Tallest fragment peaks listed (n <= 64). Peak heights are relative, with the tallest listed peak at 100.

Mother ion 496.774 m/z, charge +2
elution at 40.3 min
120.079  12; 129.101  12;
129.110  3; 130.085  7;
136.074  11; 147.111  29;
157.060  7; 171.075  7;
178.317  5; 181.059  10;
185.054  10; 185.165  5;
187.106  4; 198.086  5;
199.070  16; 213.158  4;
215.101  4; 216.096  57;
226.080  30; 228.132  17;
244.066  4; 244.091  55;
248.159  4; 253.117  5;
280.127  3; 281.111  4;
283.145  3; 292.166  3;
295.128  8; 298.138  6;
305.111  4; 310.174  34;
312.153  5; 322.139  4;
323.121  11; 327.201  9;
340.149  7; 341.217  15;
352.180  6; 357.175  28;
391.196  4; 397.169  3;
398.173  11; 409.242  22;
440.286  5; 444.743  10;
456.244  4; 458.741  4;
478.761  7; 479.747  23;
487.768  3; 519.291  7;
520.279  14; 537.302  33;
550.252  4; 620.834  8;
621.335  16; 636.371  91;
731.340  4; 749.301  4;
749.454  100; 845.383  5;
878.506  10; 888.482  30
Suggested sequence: N(deam)QLVQVYK
Posterior probability: 0.70
Close rivals: NQ(deam)LVQVYK (0.30)
Measured neutral mass: 991.533 Da
Interpreted peaks (best match):
129.10: y1-H2O
130.09: y1-NH3
136.07: Y immonium
147.11: y1
185.17: internal LV-CO
213.16: internal LV
216.10: a2
226.08: b2-H2O
228.13: internal VQ
244.09: b2
292.17: y2-H2O
310.17: y2
327.20: internal VQV
340.15: b3-NH3
341.22: internal QLV
357.18: b3
391.20: internal QVY
409.24: y3
440.29: internal LVQV
456.24: b4
487.77: prec-H2O++
519.29: y4-H2O
520.28: y4-NH3
537.30: y4
636.37: y5
749.45: y6

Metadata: Species in the dataset: Yarrowia lipolytica and Rhodotorula toruloides. The sample: strain: IFO0880; material: cells; method: label-free data-dependent acquisition, Orbitrap Fusion Lumos. Protease for the digest: trypsin. Fragmentation was carried out by HCD.